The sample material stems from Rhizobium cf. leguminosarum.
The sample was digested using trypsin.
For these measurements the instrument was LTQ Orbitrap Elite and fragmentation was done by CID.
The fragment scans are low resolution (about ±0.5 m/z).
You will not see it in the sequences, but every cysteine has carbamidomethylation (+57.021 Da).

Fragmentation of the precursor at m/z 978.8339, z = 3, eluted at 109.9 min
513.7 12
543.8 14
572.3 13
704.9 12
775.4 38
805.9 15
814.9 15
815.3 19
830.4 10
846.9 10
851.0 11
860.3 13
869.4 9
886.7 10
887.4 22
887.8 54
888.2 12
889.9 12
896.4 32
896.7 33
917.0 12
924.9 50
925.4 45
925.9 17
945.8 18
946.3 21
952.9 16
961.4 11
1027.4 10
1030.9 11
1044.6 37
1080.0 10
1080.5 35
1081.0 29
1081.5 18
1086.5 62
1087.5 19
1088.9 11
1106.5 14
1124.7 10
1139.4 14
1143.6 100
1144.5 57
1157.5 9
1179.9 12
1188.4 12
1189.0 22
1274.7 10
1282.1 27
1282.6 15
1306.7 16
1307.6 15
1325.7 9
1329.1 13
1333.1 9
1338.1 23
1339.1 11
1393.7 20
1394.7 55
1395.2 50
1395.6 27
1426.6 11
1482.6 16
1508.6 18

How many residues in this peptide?
A total of 26 residues.

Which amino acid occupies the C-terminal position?
Lysine, i.e. K.

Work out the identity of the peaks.
ion	m/z
b9++	513.7
y10++	572.3
y6+	775.4
b15-H2O++	805.9
b15++	815.3
b16++	896.7
b17++	924.9
b19++	1030.9
b20++	1080.5
y9+	1086.5
y9+ iso1	1087.5
b10+	1139.4
y10+	1143.6
y10+ iso1	1144.5
b22++	1189.0
b23++	1282.1
y11+	1306.7
y11+ iso1	1307.6
y24++	1333.1
b24++	1338.1
y12+	1393.7
b25++	1394.7
b13+	1426.6
y13+	1508.6

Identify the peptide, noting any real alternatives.
RLPELGVNFIDTADSYGPDVSEWLIK
Confidence: high, 99%
Lower-ranked matches: -